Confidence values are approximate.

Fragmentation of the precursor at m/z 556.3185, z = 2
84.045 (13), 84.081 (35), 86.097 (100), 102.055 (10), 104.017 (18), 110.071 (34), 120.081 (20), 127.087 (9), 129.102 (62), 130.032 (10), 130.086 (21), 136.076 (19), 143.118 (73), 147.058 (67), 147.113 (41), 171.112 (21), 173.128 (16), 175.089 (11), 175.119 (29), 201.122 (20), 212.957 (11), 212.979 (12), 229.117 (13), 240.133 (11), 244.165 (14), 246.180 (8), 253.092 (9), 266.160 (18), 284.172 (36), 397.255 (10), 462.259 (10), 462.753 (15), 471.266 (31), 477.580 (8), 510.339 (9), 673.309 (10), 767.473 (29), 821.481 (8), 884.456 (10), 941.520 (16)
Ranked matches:
1. GLC[Propionamide]GTVLIHK [0.99]
Elemental formula: C49H86N14O13S
Error: +0.4 ppm
Matched intensity: 65%
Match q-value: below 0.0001
Taxon: Bos taurus
Precursor neutral mass: 1110.622 Da
Residues whose order the peaks leave open: G1-L2, G4-V6
Annotation:
y1 147.11
y2 284.17
y3 397.26
y4 510.34
y7 767.47
y8 941.52
y8++ 471.27
b2 171.11
y1-H2O 129.10
y1-NH3 130.09
y2-H2O 266.16
y8-H2O++ 462.26
y8-NH3++ 462.75
a2 143.12
int. TV-CO 173.13
int. TV 201.12
imm. K-NH3 84.08
imm. L/I 86.10
imm. H 110.07

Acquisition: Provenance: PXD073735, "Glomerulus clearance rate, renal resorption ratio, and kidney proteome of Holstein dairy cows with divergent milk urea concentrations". Biological source: Bos taurus. Sample conditions: strain: German Holstein; material: kidney cortex and medulla; medium: total mixed ration, 15% crude protein. The proteins had been digested by trypsin. Recorded on Q Exactive HF.